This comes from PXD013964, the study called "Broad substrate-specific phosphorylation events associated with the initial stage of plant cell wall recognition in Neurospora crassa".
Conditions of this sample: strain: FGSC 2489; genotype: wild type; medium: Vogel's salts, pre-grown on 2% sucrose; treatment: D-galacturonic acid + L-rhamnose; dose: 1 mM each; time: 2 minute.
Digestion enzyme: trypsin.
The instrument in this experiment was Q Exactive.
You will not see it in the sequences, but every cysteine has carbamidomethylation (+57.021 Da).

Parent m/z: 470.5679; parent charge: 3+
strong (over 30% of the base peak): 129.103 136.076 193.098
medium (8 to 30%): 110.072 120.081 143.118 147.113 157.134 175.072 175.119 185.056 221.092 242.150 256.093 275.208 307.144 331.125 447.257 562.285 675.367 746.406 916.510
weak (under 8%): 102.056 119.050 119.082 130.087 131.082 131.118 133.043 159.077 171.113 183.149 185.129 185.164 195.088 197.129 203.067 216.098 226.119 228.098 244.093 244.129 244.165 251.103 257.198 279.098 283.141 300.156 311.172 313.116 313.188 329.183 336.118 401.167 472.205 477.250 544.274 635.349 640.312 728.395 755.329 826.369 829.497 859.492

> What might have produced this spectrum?
  GYDSAGLAIDGDKK, 0.99

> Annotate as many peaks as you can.
129.103 -> y1-H2O | 130.087 -> y1-NH3 | 131.082 -> int. SA-CO | 136.076 -> immonium Y | 143.118 -> int. GL-CO | 147.113 -> y1 | 157.134 -> int. LA-CO | 159.077 -> int. SA | 171.113 -> int. GL | 175.072 -> int. DS-CO | 185.056 -> int. DS-H2O | 185.129 -> int. LA | 193.098 -> a2 | 203.067 -> int. DS | 216.098 -> int. SAG | 221.092 -> b2 | 242.150 -> int. AGL | 244.129 -> int. DK | 251.103 -> int. YD-CO | 257.198 -> y2-H2O | 275.208 -> y2 | 279.098 -> int. YD | 300.156 -> int. AID | 313.188 -> int. AGLA | 329.183 -> y6-H2O 2+ | 331.125 -> int. DSAG | 336.118 -> b3 | 401.167 -> int. IDGD | 447.257 -> y4 | 544.274 -> y5-H2O | 562.285 -> y5 | 675.367 -> y6 | 728.395 -> y7-H2O | 746.406 -> y7 | 859.492 -> y8 | 916.510 -> y9

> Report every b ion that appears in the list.
b2 and b3.